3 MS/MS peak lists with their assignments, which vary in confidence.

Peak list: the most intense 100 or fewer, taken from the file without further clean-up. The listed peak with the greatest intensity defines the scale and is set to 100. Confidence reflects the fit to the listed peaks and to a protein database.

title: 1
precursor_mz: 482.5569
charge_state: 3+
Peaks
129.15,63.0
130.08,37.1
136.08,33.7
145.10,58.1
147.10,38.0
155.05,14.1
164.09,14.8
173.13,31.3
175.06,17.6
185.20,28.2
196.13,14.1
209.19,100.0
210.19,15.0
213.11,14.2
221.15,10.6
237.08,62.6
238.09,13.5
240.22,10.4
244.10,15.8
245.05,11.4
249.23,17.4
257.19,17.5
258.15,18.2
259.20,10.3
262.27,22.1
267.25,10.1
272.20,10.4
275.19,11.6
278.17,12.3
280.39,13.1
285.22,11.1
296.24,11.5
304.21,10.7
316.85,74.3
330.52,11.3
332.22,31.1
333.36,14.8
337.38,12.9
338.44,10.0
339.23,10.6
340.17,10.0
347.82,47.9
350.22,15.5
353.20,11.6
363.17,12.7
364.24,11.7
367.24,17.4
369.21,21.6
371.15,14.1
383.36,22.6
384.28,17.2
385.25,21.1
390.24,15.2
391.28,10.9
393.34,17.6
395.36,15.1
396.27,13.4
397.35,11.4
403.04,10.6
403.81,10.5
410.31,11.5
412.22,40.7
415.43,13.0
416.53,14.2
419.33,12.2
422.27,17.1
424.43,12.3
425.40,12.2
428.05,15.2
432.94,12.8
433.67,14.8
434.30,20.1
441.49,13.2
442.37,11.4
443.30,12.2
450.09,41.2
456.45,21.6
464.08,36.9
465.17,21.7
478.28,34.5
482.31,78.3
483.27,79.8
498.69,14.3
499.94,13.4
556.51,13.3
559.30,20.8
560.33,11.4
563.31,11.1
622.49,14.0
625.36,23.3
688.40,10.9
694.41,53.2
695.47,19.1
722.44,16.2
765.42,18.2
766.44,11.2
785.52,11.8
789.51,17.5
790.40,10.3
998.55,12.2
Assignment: HVLS(ph)GSPEHFQK (55%) or HVLSGS(ph)PEHFQK (40%)
Peak assignments for the leading candidate: 129.15: y1-H2O, 147.10: y1, 209.19: a2, 237.08: b2, 275.19: y2, 332.22: b3-H2O, 350.22: b3, 393.34: y6^2, 395.36: b8-H3PO4^2, 419.33: b4-H3PO4, 422.27: y3, 450.09: prec-H3PO4^3, 464.08: b9-H3PO4^2, 559.30: y4, 688.40: y5, 785.52: y6

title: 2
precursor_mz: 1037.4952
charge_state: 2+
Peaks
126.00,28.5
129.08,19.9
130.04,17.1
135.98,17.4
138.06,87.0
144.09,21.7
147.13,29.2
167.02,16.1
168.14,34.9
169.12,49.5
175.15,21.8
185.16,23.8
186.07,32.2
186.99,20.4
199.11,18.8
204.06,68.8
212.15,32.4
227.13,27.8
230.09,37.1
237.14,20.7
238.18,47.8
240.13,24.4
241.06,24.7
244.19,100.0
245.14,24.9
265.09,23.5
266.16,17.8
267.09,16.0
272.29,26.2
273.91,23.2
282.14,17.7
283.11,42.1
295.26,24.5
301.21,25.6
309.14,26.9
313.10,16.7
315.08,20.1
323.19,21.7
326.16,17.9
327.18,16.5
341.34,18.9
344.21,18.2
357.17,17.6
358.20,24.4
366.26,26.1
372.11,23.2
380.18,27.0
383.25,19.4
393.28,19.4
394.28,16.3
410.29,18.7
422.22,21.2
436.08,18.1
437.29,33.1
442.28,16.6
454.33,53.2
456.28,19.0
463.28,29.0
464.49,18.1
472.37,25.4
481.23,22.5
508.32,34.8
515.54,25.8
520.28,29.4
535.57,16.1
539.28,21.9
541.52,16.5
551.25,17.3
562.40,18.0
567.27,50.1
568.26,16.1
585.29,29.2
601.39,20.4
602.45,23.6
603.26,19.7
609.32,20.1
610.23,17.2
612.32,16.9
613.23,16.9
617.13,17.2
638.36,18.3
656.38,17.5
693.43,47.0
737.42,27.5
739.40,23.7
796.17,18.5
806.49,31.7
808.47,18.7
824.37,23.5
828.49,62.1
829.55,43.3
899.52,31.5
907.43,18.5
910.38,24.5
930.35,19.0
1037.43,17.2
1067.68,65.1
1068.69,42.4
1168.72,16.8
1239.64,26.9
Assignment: AASAAGAS(ph)PAATPAAPESGTIPK (98%)
Mods: phosphorylation on S8
Mass error: -1.0 ppm
Peak assignments: 129.08: y1-H2O, 147.13: y1, 212.15: b3-H2O, 227.13: y2-NH3, 230.09: b3, 244.19: y2, 283.11: b4-H2O, 301.21: b4, 344.21: a5, 357.17: y3, 372.11: b5, 472.37: a7, 602.45: y6, 737.42: b10-H3PO4, 808.47: b11-H3PO4, 828.49: y8, 899.52: y9, 1067.68: y11, 1068.69: y11 13C, 1168.72: y12, 1239.64: y13

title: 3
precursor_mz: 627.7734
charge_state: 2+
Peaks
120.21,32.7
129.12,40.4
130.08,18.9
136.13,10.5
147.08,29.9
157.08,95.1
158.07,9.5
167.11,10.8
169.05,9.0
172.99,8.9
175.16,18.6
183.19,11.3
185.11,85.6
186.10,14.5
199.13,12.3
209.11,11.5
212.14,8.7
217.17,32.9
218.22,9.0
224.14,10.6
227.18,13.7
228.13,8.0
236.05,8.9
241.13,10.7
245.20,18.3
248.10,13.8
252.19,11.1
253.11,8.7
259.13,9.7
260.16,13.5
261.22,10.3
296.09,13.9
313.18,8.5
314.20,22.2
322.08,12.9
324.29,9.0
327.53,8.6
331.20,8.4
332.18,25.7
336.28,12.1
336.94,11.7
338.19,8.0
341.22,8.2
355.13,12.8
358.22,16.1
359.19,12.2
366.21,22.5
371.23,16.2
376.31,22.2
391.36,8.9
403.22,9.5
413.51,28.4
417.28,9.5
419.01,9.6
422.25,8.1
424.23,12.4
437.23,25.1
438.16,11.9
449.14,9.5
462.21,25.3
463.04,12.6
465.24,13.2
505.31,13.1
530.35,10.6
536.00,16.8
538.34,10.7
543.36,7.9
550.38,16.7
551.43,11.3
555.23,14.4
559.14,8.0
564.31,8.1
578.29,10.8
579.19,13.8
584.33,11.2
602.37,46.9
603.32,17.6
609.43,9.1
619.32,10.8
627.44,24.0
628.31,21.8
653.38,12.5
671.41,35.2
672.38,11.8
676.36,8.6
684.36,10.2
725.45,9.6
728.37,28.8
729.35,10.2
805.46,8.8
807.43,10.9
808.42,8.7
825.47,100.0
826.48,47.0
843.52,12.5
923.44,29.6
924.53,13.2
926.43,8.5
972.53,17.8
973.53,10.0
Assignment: SPFPGS(ph)PEQTK (99%)
Mods: phosphorylation on S6
Mass error: -0.5 ppm
Peak assignments: 120.21: Imm-F, 129.12: y1-H2O, 147.08: y1, 157.08: a2, 167.11: b2-H2O, 185.11: b2, 314.20: b3-H2O, 332.18: b3, 358.22: y3-H2O, 376.31: y3, 505.31: y4, 555.23: b6-H3PO4, 584.33: y5-H2O or y10^2, 602.37: y5, 603.32: y5 13C, 671.41: y6-H3PO4, 672.38: y6-H3PO4 13C, 728.37: y7-H3PO4, 729.35: y7-H3PO4 13C, 825.47: y8-H3PO4, 923.44: y8, 924.53: y8 13C, 972.53: y9-H3PO4, 973.53: y9-H3PO4 13C

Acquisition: Sampled organism(s): Mus musculus. Run on Orbitrap Fusion Lumos. Low-resolution MS/MS; allow 0.5 m/z on fragment masses.